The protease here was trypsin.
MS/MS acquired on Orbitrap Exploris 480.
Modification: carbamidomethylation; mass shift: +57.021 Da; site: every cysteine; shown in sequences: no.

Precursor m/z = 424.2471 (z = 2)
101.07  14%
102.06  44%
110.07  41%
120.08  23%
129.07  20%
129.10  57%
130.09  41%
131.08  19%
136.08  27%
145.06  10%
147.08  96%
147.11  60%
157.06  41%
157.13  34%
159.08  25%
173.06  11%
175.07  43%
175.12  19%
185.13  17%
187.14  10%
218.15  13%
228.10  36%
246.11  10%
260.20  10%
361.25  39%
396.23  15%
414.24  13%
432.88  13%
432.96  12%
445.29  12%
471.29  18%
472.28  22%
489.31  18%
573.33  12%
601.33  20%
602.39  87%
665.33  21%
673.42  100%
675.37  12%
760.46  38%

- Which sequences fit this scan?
  SSALQTIK (almost certain, 99%)

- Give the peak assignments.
  101.07 is imm. Q, 129.10 is y1-H2O, 130.09 is y1-NH3, 131.08 is int(SA-CO), 147.08 is a2, 147.11 is y1, 157.06 is b2-H2O, 157.13 is int(AL-CO), 159.08 is int(SA), 175.07 is b2, 185.13 is int(AL), 228.10 is b3-H2O, 246.11 is b3, 260.20 is y2, 361.25 is y3, 414.24 is int(ALQT), 471.29 is y4-H2O, 472.28 is y4-NH3, 602.39 is y5, 673.42 is y6, 760.46 is y7

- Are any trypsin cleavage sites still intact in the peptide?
  Count: 0.

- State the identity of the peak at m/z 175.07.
  The ion b2 accounts for m/z 175.07: the first 2 residues (SS), charge 1+.